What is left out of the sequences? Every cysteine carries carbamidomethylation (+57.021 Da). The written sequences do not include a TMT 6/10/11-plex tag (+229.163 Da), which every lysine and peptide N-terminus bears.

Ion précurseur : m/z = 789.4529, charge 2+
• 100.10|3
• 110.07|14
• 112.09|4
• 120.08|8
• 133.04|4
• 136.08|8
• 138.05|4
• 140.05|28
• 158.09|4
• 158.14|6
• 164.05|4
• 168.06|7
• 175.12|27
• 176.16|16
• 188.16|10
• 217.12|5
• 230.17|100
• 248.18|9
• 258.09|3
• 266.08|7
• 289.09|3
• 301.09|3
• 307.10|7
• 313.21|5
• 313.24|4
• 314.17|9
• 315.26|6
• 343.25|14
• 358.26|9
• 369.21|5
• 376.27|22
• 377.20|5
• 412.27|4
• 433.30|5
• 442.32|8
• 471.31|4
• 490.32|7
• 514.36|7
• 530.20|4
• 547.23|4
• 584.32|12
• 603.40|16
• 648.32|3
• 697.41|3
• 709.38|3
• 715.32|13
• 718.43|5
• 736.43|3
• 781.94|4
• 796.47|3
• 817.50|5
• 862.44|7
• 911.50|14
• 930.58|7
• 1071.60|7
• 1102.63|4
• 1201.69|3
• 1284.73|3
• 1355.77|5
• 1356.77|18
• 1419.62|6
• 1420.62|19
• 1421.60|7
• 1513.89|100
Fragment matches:
| m/z | ion |
|---|---|
| 376.27 | y1 |
| 490.32 | y2 |
| 603.40 | y3 |
| 718.43 | y4 |
| 817.50 | y5 |
| 930.58 | y6 |
| 1102.63 | y8 |
| 1201.69 | y9 |
| 377.20 | b1 |
| 648.32 | b4 |
| 358.26 | y1-H2O |
| 412.27 | b2-CH4SO |
| 584.32 | b4-CH4SO |
| 697.41 | b5-CH4SO |
| 796.47 | b6-CH4SO |
| 911.50 | b7-CH4SO |
| 230.17 | whole tag |
Rank 1: M(ox)VGDLVDINK (confidence 0.90)
Mods: oxidation on M1; Chemical formula: C63[13C]8H122N14[15N]2O21S; Theoretical neutral mass: 1576.8900 Da; Error: +0.8 ppm; Matched intensity: 33%; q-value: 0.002; Protein match: SH2 domain-containing protein (NEMVEDRAFT_v1g84479, A7RK55); Position in protein: 121-130; Organism: Nematostella vectensis; Residues whose order the peaks leave open: G3-D4

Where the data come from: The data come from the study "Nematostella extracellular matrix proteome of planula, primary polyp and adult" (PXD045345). Source species: Nematostella vectensis. Conditions of this sample: material: decellularized mesoglea (extracellular matrix). The proteins had been digested by trypsin. For these measurements the instrument was Q Exactive.